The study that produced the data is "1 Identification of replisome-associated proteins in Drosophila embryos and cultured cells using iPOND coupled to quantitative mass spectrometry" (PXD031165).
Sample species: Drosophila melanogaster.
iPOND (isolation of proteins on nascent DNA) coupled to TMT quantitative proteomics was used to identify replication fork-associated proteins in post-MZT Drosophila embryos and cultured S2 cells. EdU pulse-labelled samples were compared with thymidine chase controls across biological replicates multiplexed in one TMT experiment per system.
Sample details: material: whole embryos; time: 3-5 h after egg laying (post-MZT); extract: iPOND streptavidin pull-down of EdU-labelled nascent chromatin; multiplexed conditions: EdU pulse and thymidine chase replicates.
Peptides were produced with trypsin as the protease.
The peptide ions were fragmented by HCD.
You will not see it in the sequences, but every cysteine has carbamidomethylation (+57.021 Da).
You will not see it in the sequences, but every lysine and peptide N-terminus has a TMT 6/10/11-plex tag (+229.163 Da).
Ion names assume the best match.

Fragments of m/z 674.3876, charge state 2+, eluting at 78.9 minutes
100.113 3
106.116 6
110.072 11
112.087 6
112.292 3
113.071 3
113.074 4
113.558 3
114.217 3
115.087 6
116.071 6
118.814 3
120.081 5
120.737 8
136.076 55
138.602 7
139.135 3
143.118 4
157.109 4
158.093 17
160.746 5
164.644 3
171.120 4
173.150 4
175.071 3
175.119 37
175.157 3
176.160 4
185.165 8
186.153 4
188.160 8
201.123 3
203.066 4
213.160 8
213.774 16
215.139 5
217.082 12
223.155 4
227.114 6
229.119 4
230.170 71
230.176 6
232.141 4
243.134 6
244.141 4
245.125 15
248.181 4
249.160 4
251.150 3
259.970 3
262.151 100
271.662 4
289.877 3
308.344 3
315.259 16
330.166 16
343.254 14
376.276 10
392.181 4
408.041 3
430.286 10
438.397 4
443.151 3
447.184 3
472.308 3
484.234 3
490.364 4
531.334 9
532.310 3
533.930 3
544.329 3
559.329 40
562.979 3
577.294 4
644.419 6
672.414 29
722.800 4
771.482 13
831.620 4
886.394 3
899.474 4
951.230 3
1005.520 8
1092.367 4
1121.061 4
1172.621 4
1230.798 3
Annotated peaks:
- y1, 175.119
- y2, 262.151
- y5, 577.294
- y9, 1005.520
- b1, 343.254
- b2, 430.286
- b3, 559.329
- b4, 672.414
- b5, 771.482
- y1-H2O, 157.109
- y1-NH3, 158.093
- y2-H2O, 244.141
- y2-NH3, 245.125
- y4-NH3, 447.184
- a1, 315.259
- a3, 531.334
- a4, 644.419
- int(SD-CO), 175.071
- int(LV-CO), 185.165
- int(LS), 201.123
- int(SD), 203.066
- int(LV), 213.160
- int(EL-CO), 215.139
- int(SE), 217.082
- int(EL), 243.134
- int(SEL), 330.166
- imm(R-NH3), 112.087
- tag ion, 230.170
Possible identities: {"LSELVLSDSR": "99%"}
Chemical formula: C55[13C]4H103N14[15N]O20; Calculated mass: 1346.7608 Da; Mass error: -0.1 ppm; Source protein: Vinculin (Vinc, O46037); Neutral mass: 1346.761 Da; Residues whose order the peaks leave open: L6-D8